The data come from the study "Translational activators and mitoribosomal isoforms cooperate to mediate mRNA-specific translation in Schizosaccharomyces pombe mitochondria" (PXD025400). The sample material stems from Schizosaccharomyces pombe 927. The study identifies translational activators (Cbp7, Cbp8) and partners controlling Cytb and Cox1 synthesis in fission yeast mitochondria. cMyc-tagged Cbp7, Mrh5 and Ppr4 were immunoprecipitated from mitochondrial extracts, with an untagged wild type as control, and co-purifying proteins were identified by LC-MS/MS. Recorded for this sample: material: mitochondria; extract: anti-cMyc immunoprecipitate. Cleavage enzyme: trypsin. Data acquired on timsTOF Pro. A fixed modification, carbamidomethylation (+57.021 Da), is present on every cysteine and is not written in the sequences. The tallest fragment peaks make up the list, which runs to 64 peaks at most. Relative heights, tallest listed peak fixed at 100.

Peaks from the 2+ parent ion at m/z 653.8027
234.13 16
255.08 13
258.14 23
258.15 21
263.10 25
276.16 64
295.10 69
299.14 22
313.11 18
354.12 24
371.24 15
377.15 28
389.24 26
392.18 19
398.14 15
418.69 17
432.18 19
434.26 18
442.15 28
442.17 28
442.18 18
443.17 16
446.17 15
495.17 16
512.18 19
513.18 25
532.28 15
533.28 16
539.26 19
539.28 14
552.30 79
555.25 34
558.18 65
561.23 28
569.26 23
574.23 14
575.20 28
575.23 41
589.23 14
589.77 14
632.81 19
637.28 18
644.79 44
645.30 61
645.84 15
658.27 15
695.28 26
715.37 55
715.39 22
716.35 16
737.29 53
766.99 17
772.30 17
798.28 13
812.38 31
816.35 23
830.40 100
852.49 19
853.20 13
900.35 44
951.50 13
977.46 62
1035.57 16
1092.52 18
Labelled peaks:
276.16,y2
389.24,y3
552.30,y4
715.37,y5
830.40,y6
977.46,y7
589.77,y9 2+
258.14,y2-H2O
371.24,y3-H2O
812.38,y6-H2O
313.11,b3-NH3
574.23,b5-H2O
575.20,b5-NH3
737.29,b6-H2O
900.35,b7-H2O
644.79,precursor-H2O 2+
645.30,precursor-NH3 2+
263.10,int(FD)
377.15,int(NFD)
555.25,int(DYYI)
569.26,int(YYIE)
589.23,int(FDYY)
Candidate sequences: {"QSNFDYYIEK": "very high"}
Elemental formula: C60H83N13O20 | Backbone bonds with an ion: 7 of 9 | Organism: Schizosaccharomyces pombe | Order not fixed by the main ion series: S2-N3, E9-K10